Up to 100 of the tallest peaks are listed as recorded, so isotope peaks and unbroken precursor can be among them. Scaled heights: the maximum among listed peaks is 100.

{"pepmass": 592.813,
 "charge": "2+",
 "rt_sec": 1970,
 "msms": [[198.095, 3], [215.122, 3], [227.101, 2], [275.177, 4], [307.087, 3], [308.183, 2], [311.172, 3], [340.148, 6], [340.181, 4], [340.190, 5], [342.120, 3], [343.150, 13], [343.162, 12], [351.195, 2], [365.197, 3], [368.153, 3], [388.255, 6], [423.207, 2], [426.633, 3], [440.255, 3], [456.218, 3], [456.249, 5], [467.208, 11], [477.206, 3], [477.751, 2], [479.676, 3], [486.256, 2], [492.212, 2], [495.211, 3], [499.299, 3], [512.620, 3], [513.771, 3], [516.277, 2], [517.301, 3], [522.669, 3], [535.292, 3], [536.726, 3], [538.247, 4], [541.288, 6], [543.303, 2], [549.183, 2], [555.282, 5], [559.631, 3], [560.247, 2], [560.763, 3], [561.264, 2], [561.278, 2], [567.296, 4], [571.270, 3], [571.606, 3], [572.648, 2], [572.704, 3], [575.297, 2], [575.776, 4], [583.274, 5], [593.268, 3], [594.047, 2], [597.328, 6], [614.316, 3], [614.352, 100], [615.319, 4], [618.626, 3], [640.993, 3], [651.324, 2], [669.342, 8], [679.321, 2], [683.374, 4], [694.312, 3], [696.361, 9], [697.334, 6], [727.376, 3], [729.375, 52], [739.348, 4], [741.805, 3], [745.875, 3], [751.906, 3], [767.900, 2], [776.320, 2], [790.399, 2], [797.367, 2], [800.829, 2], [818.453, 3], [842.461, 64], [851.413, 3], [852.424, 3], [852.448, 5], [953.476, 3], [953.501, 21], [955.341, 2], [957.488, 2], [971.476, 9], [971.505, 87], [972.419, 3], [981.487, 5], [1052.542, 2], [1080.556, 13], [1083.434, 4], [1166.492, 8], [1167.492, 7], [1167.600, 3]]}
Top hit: NVEIDPEIQK
Match probability: 98%
Cleavages seen: 6 of 9
Species: Homo sapiens
Precursor neutral mass: 1183.611 Da
Order not shown by the fragments: N1-V2, I8-K10
Identified fragments: internal-PE 227.101, internal-PEI 340.190, b3 343.162, y6^2+ 365.197, y3 388.255, b4 456.249, y8^2+ 486.256, y4 517.301, b5 571.270, y5-17 597.328, y5 614.352, y6 729.375, b7 797.367, y7 842.461, y8-18 953.501, y8 971.505

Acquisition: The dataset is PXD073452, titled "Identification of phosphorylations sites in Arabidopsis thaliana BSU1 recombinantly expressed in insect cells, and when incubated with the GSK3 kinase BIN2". The sample derives from Arabidopsis thaliana. The protein sample was treated with chymotrypsin for digestion.